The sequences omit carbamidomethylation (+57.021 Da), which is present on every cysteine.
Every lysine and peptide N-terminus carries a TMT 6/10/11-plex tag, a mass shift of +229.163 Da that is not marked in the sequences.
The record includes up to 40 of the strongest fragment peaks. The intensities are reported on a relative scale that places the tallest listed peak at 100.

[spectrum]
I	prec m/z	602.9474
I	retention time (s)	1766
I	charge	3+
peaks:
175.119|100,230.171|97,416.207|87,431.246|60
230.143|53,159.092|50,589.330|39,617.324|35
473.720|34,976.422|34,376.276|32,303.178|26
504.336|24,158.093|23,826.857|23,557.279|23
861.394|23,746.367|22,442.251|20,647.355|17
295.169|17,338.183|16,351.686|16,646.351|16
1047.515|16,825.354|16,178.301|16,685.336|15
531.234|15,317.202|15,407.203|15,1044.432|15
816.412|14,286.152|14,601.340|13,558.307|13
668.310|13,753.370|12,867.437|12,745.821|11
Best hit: SNWEDDEQDRQR
Certainty: firm
Runners-up: nothing close
PTMs: only the fixed ones
Calculated monoisotopic mass: 1805.8132 Da
Error: +4.0 ppm
Bond coverage: 10 of 11
Observed mass: 1805.820 Da
Order not fixed by the main ion series: Q8-D9
Peak assignments:
* 175.119 = y1
* 303.178 = y2
* 230.143 = y3^2
* 351.686 = y5^2
* 416.207 = y6^2
* 473.720 = y7^2
* 531.234 = y8^2
* 745.821 = y11^2
* 317.202 = b1
* 431.246 = b2
* 617.324 = b3
* 746.367 = b4
* 861.394 = b5
* 976.422 = b6
* 158.093 = y1-17
* 286.152 = y2-17
* 442.251 = y3-17
* 557.279 = y4-17
* 685.336 = y5-17
* 407.203 = y6-18^2
* 1044.432 = y8-17
* 589.330 = a3
* 159.092 = imm W
* 230.171 = tag ion

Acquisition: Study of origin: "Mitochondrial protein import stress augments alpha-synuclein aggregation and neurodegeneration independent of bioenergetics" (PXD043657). Material from Mus musculus was analysed. Mouse model of Parkinson disease expressing A53T alpha-synuclein was compared with the same model carrying a mild mitochondrial protein import clogger (Ant1 mutant). Detergent-insoluble fractions of spinal cord were analysed by TMT proteomics to find co-aggregating mitochondrial proteins. Conditions of this sample: material: spinal cord, Triton X-100 insoluble fraction; extract: 0.5% Triton X-100 insoluble fraction. The proteins had been digested by trypsin. Acquisition instrument: Orbitrap Fusion Lumos.